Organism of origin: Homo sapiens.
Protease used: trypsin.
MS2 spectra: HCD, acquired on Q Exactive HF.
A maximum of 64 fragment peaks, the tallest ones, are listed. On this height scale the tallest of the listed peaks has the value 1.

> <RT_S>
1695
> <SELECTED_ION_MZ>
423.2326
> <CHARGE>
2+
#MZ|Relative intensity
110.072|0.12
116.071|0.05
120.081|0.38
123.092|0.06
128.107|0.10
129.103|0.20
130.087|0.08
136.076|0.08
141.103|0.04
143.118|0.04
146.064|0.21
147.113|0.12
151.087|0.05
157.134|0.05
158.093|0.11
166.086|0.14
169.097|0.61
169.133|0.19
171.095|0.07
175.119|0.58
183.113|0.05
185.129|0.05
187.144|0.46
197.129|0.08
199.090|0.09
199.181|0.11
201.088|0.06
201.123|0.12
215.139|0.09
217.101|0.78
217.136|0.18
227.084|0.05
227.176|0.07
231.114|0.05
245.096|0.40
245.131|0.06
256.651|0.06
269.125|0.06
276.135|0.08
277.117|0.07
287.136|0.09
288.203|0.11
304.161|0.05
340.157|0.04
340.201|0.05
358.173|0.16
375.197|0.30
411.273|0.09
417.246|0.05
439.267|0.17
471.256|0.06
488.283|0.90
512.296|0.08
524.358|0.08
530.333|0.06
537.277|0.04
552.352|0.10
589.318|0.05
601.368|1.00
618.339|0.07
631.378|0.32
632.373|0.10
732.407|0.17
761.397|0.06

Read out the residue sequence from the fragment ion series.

Given a precursor m/z of 423.2326 and a charge of 2+, the neutral mass equals 844.451 Da.

y ions: C-terminus first, starting mass water plus a proton (19.018):
y1 175.119: +156.101 = R
y2 304.161: +129.042 = E
y3 375.197: +71.036 = A
y4 488.283: +113.086 = L/I
y5 601.368: +113.085 = L/I
y6 732.407: +131.039 = M
Beyond the last y ion, up to the whole peptide (MH+): 113.05 = A with the terminal +42.01

Answer: the peptide is (ac)-AMIIAER, with calculated mass 844.448 Da. The ladders do not distinguish L from I.

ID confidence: 85%
Ions assigned:
y5	601.368
y4	488.283
a2	217.101
y1	175.119
b2	245.096
y3	375.197
int MI-28	217.136
y6	732.407
y1-17	158.093
int II-28	199.181
y2-17	287.136
int II	227.176
int AE	201.088
int MI	245.131
int IA	185.129
b2-18	227.084
y2	304.161
int IA-28	157.134